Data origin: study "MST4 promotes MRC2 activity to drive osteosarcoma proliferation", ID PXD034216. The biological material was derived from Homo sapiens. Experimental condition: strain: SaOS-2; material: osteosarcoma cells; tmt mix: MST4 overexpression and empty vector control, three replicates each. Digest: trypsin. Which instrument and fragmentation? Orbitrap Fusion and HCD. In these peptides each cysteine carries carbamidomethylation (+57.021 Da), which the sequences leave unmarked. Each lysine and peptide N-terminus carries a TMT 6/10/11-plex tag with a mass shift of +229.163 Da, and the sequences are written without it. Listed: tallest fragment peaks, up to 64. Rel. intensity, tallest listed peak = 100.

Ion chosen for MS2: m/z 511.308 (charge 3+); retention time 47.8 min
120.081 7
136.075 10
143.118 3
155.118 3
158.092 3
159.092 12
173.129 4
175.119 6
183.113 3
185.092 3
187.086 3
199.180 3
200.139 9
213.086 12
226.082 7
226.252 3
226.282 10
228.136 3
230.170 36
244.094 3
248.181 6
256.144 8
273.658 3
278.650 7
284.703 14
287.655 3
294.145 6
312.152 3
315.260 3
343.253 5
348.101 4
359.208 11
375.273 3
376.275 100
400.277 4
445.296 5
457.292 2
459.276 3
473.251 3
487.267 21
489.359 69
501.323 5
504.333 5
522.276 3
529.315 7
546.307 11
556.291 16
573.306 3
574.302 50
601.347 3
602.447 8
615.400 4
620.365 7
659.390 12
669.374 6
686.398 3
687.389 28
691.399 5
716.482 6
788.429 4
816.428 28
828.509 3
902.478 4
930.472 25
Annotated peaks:
- 376.275: y1 +K
- 489.359: y2 +I
- 602.447: y3 +L
- 716.482: y4 +N
- 359.208: b1 +E
- 487.267: b2 +Q
- 574.302: b3 +S
- 687.389: b4 +L
- 816.428: b5 +E
- 930.472: b6 +N
- 828.509: y5-17
- 556.291: b3-18
- 669.374: b4-18
- 459.276: a2
- 546.307: a3
- 659.390: a4
- 788.429: a5
- 902.478: a6
- 200.139: int NL-28
- 226.082: int EN-18
- 228.136: int NL
- 244.094: int EN
- 230.170: whole tag
Possible sequences:
1) EQSLENLIK, probability 0.99
Modified residues: only the fixed ones
Calculated mass: 1530.9023 Da
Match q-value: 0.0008
Protein: Diphthine methyl ester synthase (DPH5, Q9H2P9)
Position in protein: 169-177
Organism: Homo sapiens